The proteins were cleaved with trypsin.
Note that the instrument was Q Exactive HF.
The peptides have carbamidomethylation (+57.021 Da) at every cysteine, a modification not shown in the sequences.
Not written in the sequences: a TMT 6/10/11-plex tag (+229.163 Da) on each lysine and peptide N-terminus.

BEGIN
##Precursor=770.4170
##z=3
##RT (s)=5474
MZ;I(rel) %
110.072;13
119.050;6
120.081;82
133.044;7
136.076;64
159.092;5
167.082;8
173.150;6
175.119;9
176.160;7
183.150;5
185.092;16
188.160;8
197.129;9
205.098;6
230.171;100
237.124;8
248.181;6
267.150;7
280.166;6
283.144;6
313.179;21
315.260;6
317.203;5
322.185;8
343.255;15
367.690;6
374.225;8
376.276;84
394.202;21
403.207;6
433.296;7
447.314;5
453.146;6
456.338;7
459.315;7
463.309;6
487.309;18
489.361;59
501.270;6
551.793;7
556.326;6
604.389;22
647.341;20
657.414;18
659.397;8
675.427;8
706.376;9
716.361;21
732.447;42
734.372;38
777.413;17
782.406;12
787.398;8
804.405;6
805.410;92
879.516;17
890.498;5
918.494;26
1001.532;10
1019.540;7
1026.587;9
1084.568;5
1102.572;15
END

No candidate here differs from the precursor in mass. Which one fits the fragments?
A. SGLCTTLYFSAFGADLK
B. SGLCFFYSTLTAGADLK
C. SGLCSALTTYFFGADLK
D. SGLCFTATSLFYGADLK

C fits best.

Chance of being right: 99%
Fragment assignments:
y1+: 376.276
y2+: 489.361
y3+: 604.389
y4+: 675.427
y5+: 732.447
y6+: 879.516
y7+: 1026.587
b1+: 317.203
b2+: 374.225
b3+: 487.309
b4+: 647.341
b5+: 734.372
b6+: 805.410
b7+: 918.494
b8+: 1019.540
y4-H2O+: 657.414
b5-H2O+: 716.361
b6-H2O+: 787.398
b8-H2O+: 1001.532
b9-H2O+: 1102.572
a3+: 459.315
a5+: 706.376
a6+: 777.413
a7+: 890.498
int. FG: 205.098
immonium F: 120.081
immonium C(cam): 133.044
immonium Y: 136.076
whole tag: 230.171